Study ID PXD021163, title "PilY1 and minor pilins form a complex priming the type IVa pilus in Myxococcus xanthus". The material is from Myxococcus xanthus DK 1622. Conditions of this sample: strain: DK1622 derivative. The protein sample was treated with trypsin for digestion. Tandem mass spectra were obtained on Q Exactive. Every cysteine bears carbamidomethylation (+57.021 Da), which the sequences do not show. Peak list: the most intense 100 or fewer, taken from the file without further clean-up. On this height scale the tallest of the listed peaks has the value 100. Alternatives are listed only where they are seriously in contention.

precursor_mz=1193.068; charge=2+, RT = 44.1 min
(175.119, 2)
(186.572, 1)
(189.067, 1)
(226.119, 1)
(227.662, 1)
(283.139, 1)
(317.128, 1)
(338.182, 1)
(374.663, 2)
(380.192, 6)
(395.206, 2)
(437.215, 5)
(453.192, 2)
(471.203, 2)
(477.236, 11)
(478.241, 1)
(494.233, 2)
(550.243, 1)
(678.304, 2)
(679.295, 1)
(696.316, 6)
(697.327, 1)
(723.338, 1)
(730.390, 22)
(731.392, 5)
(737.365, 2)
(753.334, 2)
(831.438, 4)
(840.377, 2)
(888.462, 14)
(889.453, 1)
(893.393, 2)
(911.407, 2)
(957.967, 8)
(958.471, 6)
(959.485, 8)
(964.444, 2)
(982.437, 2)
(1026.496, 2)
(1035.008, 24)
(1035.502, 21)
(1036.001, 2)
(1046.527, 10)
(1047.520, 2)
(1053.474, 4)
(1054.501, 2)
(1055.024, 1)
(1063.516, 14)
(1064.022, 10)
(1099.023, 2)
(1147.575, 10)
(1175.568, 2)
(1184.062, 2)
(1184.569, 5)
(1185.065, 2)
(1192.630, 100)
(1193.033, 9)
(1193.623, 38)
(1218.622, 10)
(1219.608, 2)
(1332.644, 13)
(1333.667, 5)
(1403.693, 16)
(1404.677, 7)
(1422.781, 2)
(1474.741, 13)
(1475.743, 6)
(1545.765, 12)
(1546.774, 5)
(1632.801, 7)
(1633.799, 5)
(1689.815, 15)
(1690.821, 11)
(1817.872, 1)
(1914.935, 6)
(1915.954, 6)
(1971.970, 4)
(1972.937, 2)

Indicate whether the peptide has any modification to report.
No modification to report.

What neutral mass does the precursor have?
Result 2384.121 Da; calc: (m/z − 1.00728) × 2.

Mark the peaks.
* 1035.008 = y22^2
* 730.390 = y6
* 1035.502 = y22^2+i
* 1403.693 = y14
* 1689.815 = y18
* 888.462 = y8
* 1063.516 = y23^2
* 1474.741 = y15
* 1332.644 = y13
* 1545.765 = y16
* 477.236 = y4
* 1690.821 = y18+i
* 1064.022 = y23^2+i
* 1046.527 = y10
* 1218.622 = y12
* 1147.575 = y11
* 959.485 = y9
* 957.967 = y20^2
* 1632.801 = y17
* 958.471 = y20^2+i
* 1914.935 = y20
* 1475.743 = y15+i
* 380.192 = internal PGPQ
* 696.316 = b8
* 1915.954 = y20+i
* 1633.799 = y17+i
* 731.392 = y6+i
* 1546.774 = y16+i
* 1184.569 = p-17^2
* 437.215 = internal PGPQG
* 1971.970 = y21
* 831.438 = y7
* 1053.474 = b13
* 911.407 = b11
* 678.304 = b8-18
* 1185.065 = p-17^2+i
* 982.437 = b12
* 1026.496 = y22-17^2
* 453.192 = b6-18
* 1184.062 = p-18^2
* 1054.501 = y23-18^2
* 893.393 = b11-18
* 471.203 = b6
* 1099.023 = y24^2
* 1036.001 = y22^2+2i
* 964.444 = b12-18
* 753.334 = b9
* 840.377 = b10
* 478.241 = y4+i
* 1817.872 = y19
* 1055.024 = y23-17^2
* 679.295 = b8-17
* 226.119 = internal PQ
* 317.128 = b4
* 189.067 = b2
* 283.139 = internal GPQ
* 550.243 = b7-18

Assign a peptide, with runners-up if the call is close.
1. GMAGPGPQGSAAANATSAGTPRPPTY - 0.99

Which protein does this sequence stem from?
Uncharacterized protein (MXAN_2719, Q1D8T7), residues 119 to 144.

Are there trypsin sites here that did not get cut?
None.

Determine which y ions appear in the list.
y4, y6, y7, y8, y9, y10, y11, y12, y13, y14, y15, y16, y17, y18, y19, y20, y21, y22, y23 and y24.